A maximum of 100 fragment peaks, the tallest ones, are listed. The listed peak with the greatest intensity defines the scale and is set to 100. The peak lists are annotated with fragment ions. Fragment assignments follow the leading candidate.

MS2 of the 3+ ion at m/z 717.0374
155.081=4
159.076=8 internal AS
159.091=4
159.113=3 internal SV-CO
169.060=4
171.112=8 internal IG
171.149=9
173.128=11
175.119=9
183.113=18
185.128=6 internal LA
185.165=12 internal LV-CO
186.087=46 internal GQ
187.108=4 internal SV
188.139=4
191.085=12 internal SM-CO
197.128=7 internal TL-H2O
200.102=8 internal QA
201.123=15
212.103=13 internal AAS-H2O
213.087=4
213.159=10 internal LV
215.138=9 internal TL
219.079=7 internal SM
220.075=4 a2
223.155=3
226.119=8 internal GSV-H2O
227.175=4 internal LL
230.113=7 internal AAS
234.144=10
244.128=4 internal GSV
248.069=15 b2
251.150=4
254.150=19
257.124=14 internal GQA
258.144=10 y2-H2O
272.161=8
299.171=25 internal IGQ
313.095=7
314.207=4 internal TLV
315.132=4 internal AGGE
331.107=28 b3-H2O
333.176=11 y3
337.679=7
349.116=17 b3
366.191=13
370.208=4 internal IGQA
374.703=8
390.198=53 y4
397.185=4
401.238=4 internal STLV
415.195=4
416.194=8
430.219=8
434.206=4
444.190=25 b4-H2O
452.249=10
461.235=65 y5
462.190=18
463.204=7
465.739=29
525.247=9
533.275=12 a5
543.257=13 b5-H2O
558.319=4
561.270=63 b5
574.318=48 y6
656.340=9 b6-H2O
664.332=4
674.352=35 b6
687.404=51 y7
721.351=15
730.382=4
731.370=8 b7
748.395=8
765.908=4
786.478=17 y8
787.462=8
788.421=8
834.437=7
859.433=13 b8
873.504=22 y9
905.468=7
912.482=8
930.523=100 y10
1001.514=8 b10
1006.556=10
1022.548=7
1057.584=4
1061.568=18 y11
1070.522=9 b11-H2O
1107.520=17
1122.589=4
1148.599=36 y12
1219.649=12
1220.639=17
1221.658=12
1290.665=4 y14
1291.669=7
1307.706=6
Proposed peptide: C[+57.0215]STLVIGQAASMGSVLLAGGEK, probability 0.99
Modified residues: carbamidomethylation on C1
Formula: C90H157N25O31S2
Intensity explained: 68%
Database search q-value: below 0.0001
Organism: Ruegeria pomeroyi
Order taken from the database: C1-S2, L4-V5, G20-K22

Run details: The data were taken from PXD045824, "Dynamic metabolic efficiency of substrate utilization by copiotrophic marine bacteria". The study covers Alteromonas macleodii and Ruegeria pomeroyi DSS-3. Conditions of this sample: strain: DSS-3; material: cells; medium: acetate. Protein digestion was performed with trypsin. Instrument: Orbitrap Fusion.